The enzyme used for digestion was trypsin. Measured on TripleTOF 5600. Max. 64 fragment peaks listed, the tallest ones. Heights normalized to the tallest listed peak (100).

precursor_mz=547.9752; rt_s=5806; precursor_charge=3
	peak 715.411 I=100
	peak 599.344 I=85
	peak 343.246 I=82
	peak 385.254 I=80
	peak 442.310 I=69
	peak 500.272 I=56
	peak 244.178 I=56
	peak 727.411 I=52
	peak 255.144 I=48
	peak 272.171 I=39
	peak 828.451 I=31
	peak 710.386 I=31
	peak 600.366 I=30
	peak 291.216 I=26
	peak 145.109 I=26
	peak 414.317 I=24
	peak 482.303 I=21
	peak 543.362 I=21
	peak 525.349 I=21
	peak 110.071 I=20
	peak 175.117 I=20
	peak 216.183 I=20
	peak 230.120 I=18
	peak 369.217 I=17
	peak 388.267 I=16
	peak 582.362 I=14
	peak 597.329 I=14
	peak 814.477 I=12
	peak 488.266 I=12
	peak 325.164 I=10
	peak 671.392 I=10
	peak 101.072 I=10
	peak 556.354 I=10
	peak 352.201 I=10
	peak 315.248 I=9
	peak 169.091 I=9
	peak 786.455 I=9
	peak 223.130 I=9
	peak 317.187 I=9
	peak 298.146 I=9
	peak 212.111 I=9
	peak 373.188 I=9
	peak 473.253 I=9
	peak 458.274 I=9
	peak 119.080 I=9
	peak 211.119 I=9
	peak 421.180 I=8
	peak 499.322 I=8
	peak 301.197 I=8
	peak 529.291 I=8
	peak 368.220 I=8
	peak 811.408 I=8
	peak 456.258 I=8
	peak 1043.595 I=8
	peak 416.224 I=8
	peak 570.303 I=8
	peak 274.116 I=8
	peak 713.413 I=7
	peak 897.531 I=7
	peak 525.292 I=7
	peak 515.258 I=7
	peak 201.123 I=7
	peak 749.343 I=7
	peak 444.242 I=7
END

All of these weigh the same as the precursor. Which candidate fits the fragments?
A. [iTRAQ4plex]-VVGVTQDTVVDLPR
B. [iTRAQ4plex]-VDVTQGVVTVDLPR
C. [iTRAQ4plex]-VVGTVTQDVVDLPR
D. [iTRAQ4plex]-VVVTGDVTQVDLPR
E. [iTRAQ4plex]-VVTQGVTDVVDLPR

D, sequence [iTRAQ4plex]-VVVTGDVTQVDLPR.

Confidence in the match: 99%
Marked peaks: b6+ = 715.411, y5+ = 599.344, b2+ = 343.246, y3+ = 385.254, b3+ = 442.310, b1+ = 244.178, y6+ = 727.411, y2-NH3+ = 255.144, y2+ = 272.171, y7+ = 828.451, y6-NH3+ = 710.386, tag ion = 145.109, a3+ = 414.317, b4+ = 543.362, b4-H2O+ = 525.349, y1+ = 175.117, a1+ = 216.183, b7+ = 814.477, imm Q = 101.072, a2+ = 315.248, b9+ = 1043.595, int(VT) = 201.123